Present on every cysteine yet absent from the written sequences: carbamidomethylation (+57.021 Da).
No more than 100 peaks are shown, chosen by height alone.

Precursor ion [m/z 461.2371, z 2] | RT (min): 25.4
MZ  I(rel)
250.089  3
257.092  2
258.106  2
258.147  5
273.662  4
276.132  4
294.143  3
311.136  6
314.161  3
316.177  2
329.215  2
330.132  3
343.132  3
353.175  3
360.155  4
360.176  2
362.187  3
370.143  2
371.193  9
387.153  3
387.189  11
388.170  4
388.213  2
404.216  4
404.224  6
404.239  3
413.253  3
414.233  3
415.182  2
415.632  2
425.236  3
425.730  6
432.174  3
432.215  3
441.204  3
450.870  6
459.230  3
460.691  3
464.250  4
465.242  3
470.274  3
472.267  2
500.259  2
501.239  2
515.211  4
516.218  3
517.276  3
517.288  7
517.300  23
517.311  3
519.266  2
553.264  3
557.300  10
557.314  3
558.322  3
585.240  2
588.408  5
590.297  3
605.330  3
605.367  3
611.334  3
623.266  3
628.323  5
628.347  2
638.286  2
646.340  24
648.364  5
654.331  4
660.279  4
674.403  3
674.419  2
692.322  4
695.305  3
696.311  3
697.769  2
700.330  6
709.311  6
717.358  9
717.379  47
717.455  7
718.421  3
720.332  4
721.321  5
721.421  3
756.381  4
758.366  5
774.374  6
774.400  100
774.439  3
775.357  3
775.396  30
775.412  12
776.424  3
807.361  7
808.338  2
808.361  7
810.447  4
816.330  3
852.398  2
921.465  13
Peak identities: 258.106 internal QE; 258.147 y2-H2O; 276.132 b3; 371.193 internal ELQ; 387.189 y3-NH3; 404.216 y3; 500.259 b5-H2O; 517.300 y4; 628.323 y5-H2O; 646.340 y5; 717.379 y6; 756.381 y7-H2O; 774.400 y7; 775.357 b7; 775.396 y7 isotope; 921.465 parent
Ranking:
* FGAELQEK (very high)
Calculated mass: 920.4603 Da; Precursor mass error: -0.8 ppm; Intensity explained: 48%; Cleavages seen: 6 of 7

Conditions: Derived from Chryseobacterium nematophagum. Enzyme used for proteolysis: trypsin. Measurements were performed with timsTOF HT as the instrument.